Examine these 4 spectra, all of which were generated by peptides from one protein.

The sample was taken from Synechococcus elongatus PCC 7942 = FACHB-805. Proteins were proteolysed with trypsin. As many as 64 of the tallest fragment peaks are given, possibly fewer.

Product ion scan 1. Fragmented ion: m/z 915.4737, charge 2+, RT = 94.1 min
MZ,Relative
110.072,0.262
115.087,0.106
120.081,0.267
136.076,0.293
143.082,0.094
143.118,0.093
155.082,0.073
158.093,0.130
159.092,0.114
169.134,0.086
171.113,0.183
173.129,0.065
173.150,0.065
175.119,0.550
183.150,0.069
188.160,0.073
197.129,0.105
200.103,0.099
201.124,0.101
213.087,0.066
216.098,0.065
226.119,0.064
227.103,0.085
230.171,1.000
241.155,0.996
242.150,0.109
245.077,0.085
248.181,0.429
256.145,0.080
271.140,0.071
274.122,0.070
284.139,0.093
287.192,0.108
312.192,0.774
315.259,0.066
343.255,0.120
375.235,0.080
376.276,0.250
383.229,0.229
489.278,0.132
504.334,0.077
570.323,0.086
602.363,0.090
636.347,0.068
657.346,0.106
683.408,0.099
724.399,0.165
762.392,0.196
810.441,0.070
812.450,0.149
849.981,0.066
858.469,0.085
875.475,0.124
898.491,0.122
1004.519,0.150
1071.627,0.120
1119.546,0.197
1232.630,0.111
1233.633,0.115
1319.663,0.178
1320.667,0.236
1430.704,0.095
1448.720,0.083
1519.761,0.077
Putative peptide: [Acetyl]-VVAAQSLDELC[Carbamidomethyl]INSIR - firm
Annotated peaks:
241.155,b2+
312.192,b3+
175.119,y1+
1320.667,y11+ isotope
383.229,b4+
1119.546,y9+
762.392,y6+
1319.663,y11+
1004.519,y8+
489.278,y4+
158.093,y1-NH3+
875.475,y7+
1233.633,y10+ isotope
1232.630,y10+
242.150,internal VAA
1430.704,y12-NH3+
602.363,y5+
375.235,y3+
271.140,internal AAQ

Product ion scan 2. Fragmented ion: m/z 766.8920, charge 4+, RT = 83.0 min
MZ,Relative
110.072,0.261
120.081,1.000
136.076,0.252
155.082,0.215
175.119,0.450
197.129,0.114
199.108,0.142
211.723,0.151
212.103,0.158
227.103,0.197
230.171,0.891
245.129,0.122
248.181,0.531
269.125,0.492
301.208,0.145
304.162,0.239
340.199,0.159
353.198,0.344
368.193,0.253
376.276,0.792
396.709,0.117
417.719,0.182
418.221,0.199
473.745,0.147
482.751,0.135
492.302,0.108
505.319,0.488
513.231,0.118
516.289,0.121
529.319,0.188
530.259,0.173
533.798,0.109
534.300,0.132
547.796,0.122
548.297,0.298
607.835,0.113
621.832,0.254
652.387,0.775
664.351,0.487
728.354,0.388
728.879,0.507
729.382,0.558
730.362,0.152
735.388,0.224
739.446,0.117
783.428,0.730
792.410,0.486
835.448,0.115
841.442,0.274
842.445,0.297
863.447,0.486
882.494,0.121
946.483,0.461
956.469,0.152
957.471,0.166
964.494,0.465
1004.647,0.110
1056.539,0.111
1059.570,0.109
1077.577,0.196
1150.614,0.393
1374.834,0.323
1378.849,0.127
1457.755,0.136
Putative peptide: [TMT6plex]-YVGDAGATISTDTFGASAPGNVMFEK[TMT6plex] - firm
Annotated peaks:
120.081,imm. F
230.171,cleaved tag
376.276,y1+
652.387,y3+
783.428,y4+
269.125,internal PGN
505.319,y2+
664.351,b4+
792.410,b6+
863.447,b7+
964.494,b8+
946.483,b8-H2O+
1150.614,y8+
368.193,internal PGNV
136.076,imm. Y
735.388,b5+
155.082,internal PG
1077.577,b9+
882.494,y5+
835.448,a7+
1059.570,b9-H2O+
492.302,b2+
Looks chimeric with: [TMT6plex]-GRFDEIFFVDLPTPEER, charge 3, m/z 766.07; its peaks: y1+ 175.119, y2+ 304.162, y4+ 530.259, y6+ 728.354, y7+ 841.442, y8+ 956.469

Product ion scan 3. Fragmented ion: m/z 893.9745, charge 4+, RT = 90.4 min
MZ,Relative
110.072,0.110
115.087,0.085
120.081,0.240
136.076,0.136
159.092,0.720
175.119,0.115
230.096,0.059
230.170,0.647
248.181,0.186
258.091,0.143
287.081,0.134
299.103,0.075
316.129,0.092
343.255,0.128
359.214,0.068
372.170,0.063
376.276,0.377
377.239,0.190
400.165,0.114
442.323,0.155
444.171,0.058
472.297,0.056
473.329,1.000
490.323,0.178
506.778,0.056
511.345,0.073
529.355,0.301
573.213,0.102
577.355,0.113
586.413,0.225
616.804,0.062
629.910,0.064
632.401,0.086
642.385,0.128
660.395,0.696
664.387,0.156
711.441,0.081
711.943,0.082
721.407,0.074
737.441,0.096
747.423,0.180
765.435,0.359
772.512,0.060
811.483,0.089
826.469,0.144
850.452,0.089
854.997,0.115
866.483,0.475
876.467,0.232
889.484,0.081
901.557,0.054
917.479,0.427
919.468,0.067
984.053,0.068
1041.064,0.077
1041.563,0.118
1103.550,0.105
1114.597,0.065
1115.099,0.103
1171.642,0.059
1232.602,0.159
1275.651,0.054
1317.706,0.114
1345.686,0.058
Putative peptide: [TMT6plex]-IVSMPC[Carbamidomethyl]WELFDEQSAEYK[TMT6plex]ESVLPK[TMT6plex] - firm
Annotated peaks:
473.329,y2+
159.092,imm. W
660.395,b4+
230.170,cleaved tag
917.479,b6+
376.276,y1+
529.355,b3+
120.081,imm. F
586.413,y3+
1232.602,b8+
442.323,b2+
258.091,internal PC[Carbamidomethyl]
136.076,imm. Y
343.255,b1+
642.385,b4-H2O+
1041.563,y14++ isotope
854.997,y11++
1103.550,b7+
1115.099,y15++ isotope
573.213,internal PC[Carbamidomethyl]WE
316.129,internal WE
811.483,y10++
632.401,a4+
711.943,y8++ isotope
889.484,a6+
711.441,y8++
1041.064,y14++
721.407,internal AEYK[TMT6plex]
511.345,b3-H2O+
1114.597,y15++
629.910,y7++
772.512,y5+
230.096,internal PC[Carbamidomethyl]-CO
444.171,internal PC[Carbamidomethyl]W
1345.686,b9+
901.557,y6+

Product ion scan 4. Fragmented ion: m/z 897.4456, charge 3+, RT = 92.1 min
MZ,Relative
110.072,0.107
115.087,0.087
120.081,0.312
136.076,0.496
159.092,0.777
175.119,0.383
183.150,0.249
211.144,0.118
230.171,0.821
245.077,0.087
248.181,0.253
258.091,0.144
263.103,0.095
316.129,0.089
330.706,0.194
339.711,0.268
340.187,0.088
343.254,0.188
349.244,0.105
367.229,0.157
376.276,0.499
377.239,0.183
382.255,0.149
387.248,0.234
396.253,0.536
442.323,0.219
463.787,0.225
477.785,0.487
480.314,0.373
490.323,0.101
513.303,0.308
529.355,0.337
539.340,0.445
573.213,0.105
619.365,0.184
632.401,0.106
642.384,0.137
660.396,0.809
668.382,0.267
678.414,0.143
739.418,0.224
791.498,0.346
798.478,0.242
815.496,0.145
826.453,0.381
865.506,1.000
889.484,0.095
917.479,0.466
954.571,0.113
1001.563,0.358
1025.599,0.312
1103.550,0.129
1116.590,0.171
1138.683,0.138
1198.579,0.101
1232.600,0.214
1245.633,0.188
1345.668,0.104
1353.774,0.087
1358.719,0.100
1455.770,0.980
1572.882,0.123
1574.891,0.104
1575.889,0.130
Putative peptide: [TMT6plex]-IVSMPC[Carbamidomethyl]WELFDEQSAEYK[TMT6plex] - firm
Annotated peaks:
230.171,cleaved tag
660.396,b4+
159.092,imm. W
376.276,y1+
136.076,imm. Y
917.479,b6+
539.340,y2+
826.453,y5+
529.355,b3+
120.081,imm. F
668.382,y3+
739.418,y4+
442.323,b2+
1232.600,b8+
343.254,b1+
642.384,b4-H2O+
1103.550,b7+
632.401,a4+
573.213,internal PC[Carbamidomethyl]WE
1345.668,parent++
1198.579,y8+
889.484,a6+
Looks chimeric with: [TMT6plex]-HLPTLYALVPLEDGETAILLER, charge 3, m/z 898.18; its peaks: y1+ 175.119, b2+ 480.314, b4+ 678.414, b5+ 791.498, y7+ 815.496, y9+ 1001.563, b7+ 1025.599, y10+ 1116.590, b8+ 1138.683, y11+ 1245.633, y12+ 1358.719, y13+ 1455.770

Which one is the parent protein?
Transketolase (Synpcc7942_0538, Q31QU9).

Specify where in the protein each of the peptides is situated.
VVAAQSLDELCINSIR (2-17), IVSMPCWELFDEQSAEYK (584-601), IVSMPCWELFDEQSAEYKESVLPK (584-607), YVGDAGATISTDTFGASAPGNVMFEK (626-651).

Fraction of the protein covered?
The coverage comes to 66 of 668 residues, or 10%.